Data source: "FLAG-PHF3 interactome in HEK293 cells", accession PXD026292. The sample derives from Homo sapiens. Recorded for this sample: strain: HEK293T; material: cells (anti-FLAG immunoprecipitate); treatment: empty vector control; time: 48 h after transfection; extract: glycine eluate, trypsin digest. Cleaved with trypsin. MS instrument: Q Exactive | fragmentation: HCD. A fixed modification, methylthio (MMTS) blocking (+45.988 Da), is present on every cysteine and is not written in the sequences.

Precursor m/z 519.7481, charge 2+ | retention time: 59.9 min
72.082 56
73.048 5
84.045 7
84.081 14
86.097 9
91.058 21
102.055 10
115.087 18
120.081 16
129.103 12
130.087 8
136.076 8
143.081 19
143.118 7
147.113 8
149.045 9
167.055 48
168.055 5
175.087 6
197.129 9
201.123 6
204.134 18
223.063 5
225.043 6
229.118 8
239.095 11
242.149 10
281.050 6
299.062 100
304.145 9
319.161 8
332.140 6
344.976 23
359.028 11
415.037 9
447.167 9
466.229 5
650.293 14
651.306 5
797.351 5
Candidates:
#1 AAVEW[+15.9949]FDGK | fair, 75%
Observed mass: 1037.482 Da
Interpreted peaks: 72.082 imm(V) | 84.045 imm(E-H2O) | 84.081 imm(K-NH3) | 102.055 imm(E) | 115.087 a2+ | 120.081 imm(F) | 129.103 y1-H2O+ | 130.087 y1-NH3+ | 143.081 b2+ | 147.113 y1+ | 204.134 y2+ | 242.149 b3+ | 319.161 y3+ | 466.229 y4+ | 650.293 y5-H2O+ | 797.351 y6+